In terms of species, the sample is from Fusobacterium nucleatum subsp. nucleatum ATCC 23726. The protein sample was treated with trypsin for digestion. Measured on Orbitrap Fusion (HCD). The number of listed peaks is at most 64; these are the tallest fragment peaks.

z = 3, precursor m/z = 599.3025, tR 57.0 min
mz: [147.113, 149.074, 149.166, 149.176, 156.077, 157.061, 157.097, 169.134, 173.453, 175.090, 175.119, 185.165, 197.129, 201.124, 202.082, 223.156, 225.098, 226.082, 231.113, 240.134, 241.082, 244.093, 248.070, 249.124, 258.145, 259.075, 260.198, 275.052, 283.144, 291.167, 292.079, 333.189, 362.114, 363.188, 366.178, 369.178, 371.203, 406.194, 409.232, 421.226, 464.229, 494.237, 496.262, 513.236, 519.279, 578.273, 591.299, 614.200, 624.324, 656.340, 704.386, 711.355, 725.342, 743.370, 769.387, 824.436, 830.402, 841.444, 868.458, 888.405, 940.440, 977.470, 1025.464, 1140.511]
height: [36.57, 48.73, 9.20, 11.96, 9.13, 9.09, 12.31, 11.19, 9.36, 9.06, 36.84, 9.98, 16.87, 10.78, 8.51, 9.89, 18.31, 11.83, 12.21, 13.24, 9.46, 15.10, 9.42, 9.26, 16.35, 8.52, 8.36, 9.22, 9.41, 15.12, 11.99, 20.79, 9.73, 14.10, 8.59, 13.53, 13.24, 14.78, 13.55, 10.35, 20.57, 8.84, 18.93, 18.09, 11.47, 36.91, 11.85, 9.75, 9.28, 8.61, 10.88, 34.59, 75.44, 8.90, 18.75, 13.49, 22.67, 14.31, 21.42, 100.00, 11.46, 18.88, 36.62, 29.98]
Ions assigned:
y1	147.11
y8	830.40
y9	977.47
y3	291.17
y4	406.19
y5	519.28
y7	743.37
y6	656.34
Ranked matches:
  IKEEGVYFSSHIDGSK, 99%
Calculated monoisotopic mass: 1794.8788 Da; Matched intensity: 12%; Backbone bonds with an ion: 8 of 15; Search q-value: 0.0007; Protein match: Queuine tRNA-ribosyltransferase (tgt, Q8RDN0); Residues: 108-123; Species: Fusobacterium nucleatum; Residues the ladder does not order: I1-Y7, G14-S15